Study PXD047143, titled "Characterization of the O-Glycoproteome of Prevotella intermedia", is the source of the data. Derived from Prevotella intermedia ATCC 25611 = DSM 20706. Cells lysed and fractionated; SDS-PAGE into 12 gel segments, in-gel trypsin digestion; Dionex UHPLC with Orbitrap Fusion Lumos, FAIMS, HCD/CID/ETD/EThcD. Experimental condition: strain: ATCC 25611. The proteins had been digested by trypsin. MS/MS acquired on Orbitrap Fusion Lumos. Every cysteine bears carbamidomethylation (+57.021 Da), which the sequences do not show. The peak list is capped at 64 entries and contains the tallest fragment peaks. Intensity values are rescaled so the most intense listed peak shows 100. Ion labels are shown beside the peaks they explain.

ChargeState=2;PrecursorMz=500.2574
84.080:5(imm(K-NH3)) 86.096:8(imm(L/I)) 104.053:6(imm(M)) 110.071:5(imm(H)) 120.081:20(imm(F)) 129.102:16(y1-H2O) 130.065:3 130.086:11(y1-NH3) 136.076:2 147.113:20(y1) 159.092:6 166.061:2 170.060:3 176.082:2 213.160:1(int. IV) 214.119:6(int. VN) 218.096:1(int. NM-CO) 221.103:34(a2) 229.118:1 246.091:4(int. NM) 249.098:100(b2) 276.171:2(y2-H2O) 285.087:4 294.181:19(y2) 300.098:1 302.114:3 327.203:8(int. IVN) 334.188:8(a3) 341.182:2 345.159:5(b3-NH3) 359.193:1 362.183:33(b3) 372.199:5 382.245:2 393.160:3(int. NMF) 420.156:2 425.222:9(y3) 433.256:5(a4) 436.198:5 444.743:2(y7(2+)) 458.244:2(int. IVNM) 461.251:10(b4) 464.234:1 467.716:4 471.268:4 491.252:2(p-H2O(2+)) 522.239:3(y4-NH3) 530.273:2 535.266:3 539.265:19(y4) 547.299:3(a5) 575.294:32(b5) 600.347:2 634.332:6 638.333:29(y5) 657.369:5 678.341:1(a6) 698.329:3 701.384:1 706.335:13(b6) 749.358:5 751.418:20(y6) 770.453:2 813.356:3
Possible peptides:
- (-17.03)-QHIVNMFK, probability 0.99
Modified residues: cyclisation to pyroglutamate on the N-terminus
Molecular formula: C46H70N12O11S
Theoretical neutral mass: 998.5008 Da
Precursor error: -0.5 ppm
Matched intensity: 85%
Bonds covered: 7 of 7
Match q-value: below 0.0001
Neutral mass: 998.500 Da
Residues whose order the peaks leave open: none